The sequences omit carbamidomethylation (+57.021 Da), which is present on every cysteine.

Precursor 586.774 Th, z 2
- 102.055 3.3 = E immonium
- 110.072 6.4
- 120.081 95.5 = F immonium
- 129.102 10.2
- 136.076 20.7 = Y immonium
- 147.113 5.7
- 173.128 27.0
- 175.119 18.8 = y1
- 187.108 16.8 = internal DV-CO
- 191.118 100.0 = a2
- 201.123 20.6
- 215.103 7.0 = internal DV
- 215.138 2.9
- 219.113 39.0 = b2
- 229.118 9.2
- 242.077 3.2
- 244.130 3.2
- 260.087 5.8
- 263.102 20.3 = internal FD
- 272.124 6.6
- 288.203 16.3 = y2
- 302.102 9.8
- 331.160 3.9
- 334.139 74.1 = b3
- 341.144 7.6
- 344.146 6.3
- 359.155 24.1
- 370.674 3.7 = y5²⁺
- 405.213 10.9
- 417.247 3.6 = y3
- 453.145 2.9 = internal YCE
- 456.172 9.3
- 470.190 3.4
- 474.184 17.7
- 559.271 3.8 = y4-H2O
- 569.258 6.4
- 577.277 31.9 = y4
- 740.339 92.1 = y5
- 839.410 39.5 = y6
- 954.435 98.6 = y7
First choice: AFDVYCEIR (99%)
Formula: C52H77N13O16S | Bond coverage: 7 of 8 | Precursor neutral mass: 1171.533 Da | Order not shown by the fragments: A1-F2

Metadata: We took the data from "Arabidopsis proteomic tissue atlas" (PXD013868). Derived from Arabidopsis thaliana. Conditions of this sample: strain: Columbia-0; genotype: wild type. Protein digestion was performed with trypsin. The measurements used Q Exactive HF as the mass spectrometer and HCD for fragmentation.